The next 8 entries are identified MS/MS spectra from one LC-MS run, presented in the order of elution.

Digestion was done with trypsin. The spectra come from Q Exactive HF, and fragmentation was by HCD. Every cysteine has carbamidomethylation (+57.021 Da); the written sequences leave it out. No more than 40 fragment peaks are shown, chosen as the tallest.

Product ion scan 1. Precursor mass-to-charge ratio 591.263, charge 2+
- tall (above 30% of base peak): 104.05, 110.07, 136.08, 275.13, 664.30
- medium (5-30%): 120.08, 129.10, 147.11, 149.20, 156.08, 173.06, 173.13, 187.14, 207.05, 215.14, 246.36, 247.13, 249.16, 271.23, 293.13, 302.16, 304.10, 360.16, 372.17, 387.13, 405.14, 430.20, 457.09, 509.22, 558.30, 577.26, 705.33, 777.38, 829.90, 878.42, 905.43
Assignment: DGMTISFHHH [99%]
Modifications: none
Interpreted peaks:
104.05  imm(M)
110.07  imm(H)
664.30  y5
275.13  y2-H2O
293.13  y2
156.08  y1
387.13  b4-H2O
878.42  y7
304.10  b3
187.14  int TI-CO
777.38  y6
405.14  b4
430.20  y3
372.17  int SFH
120.08  imm(F)
577.26  y4
173.06  b2
509.22  int SFHH
215.14  int TI

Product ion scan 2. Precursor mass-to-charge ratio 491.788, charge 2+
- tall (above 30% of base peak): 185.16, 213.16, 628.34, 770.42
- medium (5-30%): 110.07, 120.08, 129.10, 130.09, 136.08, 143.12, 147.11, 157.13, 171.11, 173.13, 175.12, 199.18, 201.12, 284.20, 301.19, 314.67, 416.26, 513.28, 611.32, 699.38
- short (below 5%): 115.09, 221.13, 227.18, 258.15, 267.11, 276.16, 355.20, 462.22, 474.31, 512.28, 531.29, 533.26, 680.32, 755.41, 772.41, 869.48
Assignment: LVAAPDGIAR [99%]
Modifications: none
Interpreted peaks:
185.16  a2
770.42  y8
213.16  b2
628.34  y6
416.26  y4
284.20  b3
143.12  int VA-CO
699.38  y7
314.67  y6++
175.12  y1
171.11  int VA
513.28  y5-H2O
611.32  y6-NH3
869.48  y9
531.29  y5

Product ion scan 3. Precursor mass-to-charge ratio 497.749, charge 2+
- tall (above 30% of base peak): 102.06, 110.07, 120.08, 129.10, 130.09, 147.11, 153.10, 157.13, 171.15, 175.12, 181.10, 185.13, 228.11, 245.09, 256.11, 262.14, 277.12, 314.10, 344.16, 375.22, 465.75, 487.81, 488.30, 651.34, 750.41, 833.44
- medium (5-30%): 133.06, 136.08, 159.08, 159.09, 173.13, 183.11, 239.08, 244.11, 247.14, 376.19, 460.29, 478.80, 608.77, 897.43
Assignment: PM[+15.9949]VFEIDK [99%]
Modifications: oxidation on M2
Interpreted peaks:
245.09  b2
129.10  y1-H2O
147.11  y1
130.09  y1-NH3
181.10  b2-CH4SO
262.14  y2
120.08  imm(F)
344.16  b3
750.41  y6
833.44  y7-CH4SO
375.22  y3
651.34  y5
465.75  precursor-CH4SO++
102.06  imm(E)
376.19  int VFE
897.43  y7

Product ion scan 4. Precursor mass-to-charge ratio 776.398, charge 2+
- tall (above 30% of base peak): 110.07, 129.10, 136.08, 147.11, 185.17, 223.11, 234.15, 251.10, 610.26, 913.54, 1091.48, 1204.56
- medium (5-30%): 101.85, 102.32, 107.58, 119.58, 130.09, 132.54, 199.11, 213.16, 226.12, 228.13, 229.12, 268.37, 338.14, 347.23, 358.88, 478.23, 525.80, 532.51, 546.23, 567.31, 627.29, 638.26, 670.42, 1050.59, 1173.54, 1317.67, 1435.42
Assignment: SYSYHPEINLISK as its M+1 isotope [99%]
Modifications: none
Interpreted peaks:
234.15  y2
110.07  imm(H)
913.54  y8
1204.56  b10
223.11  a2
129.10  y1-H2O
1091.48  b9
251.10  b2
136.08  imm(Y)
147.11  y1
610.26  a5
525.80  y9++
130.09  y1-NH3
1050.59  y9
1317.67  b11
338.14  b3
638.26  b5
228.13  int IN
347.23  y3
670.42  y6-NH3

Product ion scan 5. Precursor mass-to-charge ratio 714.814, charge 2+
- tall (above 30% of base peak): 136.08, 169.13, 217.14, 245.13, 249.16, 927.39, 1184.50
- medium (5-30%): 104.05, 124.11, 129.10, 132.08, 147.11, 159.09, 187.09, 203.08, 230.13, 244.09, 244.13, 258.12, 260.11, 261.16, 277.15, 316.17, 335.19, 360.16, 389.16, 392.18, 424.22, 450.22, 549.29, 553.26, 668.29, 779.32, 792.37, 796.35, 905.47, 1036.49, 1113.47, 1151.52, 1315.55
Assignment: IMAWMQDEYNK [90%]
Modifications: none
Interpreted peaks:
217.14  a2
136.08  imm(Y)
245.13  b2
1184.50  y9
927.39  y7
159.09  imm(W)
1113.47  y8
316.17  b3
258.12  int AW
129.10  y1-H2O
796.35  y6
104.05  imm(M)
230.13  int AW-CO
261.16  y2
668.29  y5
147.11  y1
389.16  int MAW
424.22  y3
1315.55  y10
553.26  y4
779.32  y6-NH3
244.13  y2-NH3
260.11  int MQ
203.08  int MA
244.09  int QD

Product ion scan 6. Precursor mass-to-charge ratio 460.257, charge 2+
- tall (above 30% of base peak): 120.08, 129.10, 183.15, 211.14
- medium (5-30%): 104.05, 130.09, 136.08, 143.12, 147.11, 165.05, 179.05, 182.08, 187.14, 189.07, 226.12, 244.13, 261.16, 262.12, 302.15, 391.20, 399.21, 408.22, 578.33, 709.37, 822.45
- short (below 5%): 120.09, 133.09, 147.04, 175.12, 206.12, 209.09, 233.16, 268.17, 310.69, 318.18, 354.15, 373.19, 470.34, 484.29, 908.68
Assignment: PLMGIFNK [99%]
Modifications: none
Interpreted peaks:
183.15  a2
129.10  y1-H2O
211.14  b2
120.08  imm(F)
709.37  y6
261.16  y2
408.22  y3
302.15  int LMG
578.33  y5
147.11  y1
822.45  y7
130.09  y1-NH3
244.13  y2-NH3
399.21  b4
189.07  int MG
104.05  imm(M)
262.12  int FN
391.20  y3-NH3
318.18  int GIF

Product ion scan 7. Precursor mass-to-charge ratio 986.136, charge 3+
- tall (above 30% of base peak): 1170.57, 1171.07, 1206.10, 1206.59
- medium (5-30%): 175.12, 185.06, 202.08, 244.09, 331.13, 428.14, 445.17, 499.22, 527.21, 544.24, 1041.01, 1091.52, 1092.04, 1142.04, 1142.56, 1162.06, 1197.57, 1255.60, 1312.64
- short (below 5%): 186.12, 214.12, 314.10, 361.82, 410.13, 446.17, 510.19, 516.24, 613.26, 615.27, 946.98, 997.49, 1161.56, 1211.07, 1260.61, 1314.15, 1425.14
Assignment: SNENVAGTTSTNLSLEEEREAYAALER as its M+2 isotope [90%]
Modifications: none
Interpreted peaks:
1206.59  y22++ isotope
1171.07  y21++ isotope
1206.10  y22++
1170.57  y21++
1092.04  y19++ isotope
202.08  b2
544.24  b5
1197.57  y22-NH3++
1091.52  y19++
445.17  b4
175.12  y1
1142.04  y20++
1255.60  y23++
1162.06  y21-NH3++
244.09  int NE
428.14  b4-NH3
1041.01  y18++
331.13  b3
1312.64  y24++
185.06  b2-NH3
527.21  b5-NH3
314.10  b3-NH3
997.49  y17++
946.98  y16++
1161.56  y21-H2O++
516.24  a5
615.27  b6
186.12  int NV-CO
214.12  int NV

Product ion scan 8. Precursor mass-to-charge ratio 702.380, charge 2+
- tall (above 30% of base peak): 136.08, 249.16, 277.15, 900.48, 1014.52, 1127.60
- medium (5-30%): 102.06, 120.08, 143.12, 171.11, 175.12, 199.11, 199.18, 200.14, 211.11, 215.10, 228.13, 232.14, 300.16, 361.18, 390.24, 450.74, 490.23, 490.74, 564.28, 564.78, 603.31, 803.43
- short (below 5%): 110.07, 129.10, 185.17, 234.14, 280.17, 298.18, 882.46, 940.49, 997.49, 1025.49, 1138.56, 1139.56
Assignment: YIINPTVLEEGR [99%]
Modifications: none
Interpreted peaks:
249.16  a2
900.48  y8
136.08  imm(Y)
277.15  b2
1014.52  y9
1127.60  y10
450.74  y8++
171.11  int PT-CO
603.31  y5
228.13  int IN
803.43  y7
232.14  y2
200.14  int IN-CO
175.12  y1
490.23  y4
199.11  int PT
390.24  b3
361.18  y3
102.06  imm(E)
280.17  int PTV-H2O
882.46  y8-H2O
997.49  y9-NH3
298.18  int PTV